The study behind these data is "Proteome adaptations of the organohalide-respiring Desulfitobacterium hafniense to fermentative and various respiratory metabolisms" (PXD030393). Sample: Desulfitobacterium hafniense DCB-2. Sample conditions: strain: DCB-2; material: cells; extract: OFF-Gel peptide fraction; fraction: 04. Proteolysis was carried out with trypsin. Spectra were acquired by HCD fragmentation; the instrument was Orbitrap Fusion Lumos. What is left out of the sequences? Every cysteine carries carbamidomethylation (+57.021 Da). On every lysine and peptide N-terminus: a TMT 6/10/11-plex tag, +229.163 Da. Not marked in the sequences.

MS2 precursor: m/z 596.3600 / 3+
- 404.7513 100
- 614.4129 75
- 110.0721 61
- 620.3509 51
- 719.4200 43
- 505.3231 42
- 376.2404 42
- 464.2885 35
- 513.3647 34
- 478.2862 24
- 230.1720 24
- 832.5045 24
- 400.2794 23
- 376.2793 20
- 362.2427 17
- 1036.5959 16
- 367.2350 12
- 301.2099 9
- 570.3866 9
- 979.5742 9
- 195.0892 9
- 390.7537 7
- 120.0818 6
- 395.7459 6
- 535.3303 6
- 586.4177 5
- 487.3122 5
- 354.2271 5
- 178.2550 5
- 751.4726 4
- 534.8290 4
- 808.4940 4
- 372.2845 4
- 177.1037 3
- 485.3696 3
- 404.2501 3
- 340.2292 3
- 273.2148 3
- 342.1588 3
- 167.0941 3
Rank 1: AVLTHGFLVDEK
Chance of being right: 99%
Mods: only the fixed ones | Formula: C77[13C]8H137N17[15N]2O22 | Calculated mass: 1786.0395 Da | Precursor error: +10.5 ppm | Share of listed intensity explained: 88% | Bond coverage: 11 of 11 | Source protein: Isoleucine--tRNA ligase (ileS, B8FT35) | Residues: 580-591
Ions assigned:
| m/z | ion |
|---|---|
| 110.0721 | H immonium |
| 120.0818 | F immonium |
| 167.0941 | int(HG-CO) |
| 195.0892 | int(HG) |
| 230.1720 | tag ion |
| 273.2148 | a1 |
| 301.2099 | b1 |
| 342.1588 | int(HGF) |
| 367.2350 | b5-H2O++ |
| 372.2845 | a2 |
| 376.2404 | b5++ |
| 376.2793 | y1 |
| 395.7459 | b6-H2O++ |
| 400.2794 | b2 |
| 404.7513 | b6++ |
| 478.2862 | b7++ |
| 485.3696 | a3 |
| 487.3122 | y2-H2O |
| 505.3231 | y2 |
| 513.3647 | b3 |
| 534.8290 | b8++ |
| 586.4177 | a4 |
| 614.4129 | b4 |
| 620.3509 | y3 |
| 719.4200 | y4 |
| 751.4726 | b5 |
| 808.4940 | b6 |
| 832.5045 | y5 |
| 979.5742 | y6 |
| 1036.5959 | y7 |